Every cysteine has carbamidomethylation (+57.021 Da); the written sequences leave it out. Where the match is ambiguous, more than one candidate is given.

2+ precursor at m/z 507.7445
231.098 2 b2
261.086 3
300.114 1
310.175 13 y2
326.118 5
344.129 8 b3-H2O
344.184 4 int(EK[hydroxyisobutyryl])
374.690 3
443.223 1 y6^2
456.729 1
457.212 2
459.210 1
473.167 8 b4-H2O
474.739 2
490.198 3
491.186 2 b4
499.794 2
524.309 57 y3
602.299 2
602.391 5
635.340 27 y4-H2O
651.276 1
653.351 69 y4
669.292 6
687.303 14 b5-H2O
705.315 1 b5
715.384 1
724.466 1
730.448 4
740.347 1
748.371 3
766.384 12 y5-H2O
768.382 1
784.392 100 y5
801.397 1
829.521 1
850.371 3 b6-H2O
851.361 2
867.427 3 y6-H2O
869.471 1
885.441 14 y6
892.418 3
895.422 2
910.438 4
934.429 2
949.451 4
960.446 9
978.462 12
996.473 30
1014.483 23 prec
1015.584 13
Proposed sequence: ETMEK[hydroxyisobutyryl]YK
Probability correct: 0.90
PTMs: hydroxyisobutyrylation on K5
Chemical formula: C44H71N9O16S
Explained intensity: 73%
Bonds covered: 5 of 6
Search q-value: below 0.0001
Species: Mus musculus
Precursor neutral mass: 1013.474 Da

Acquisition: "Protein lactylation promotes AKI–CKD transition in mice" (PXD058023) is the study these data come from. The biological material was derived from Mus musculus. Conditions of this sample: material: kidney. Cleaved with trypsin. Mass spectrometer: timsTOF Pro. Multiply charged fragments may be listed at their singly charged m/z, since the data were charge-deconvoluted.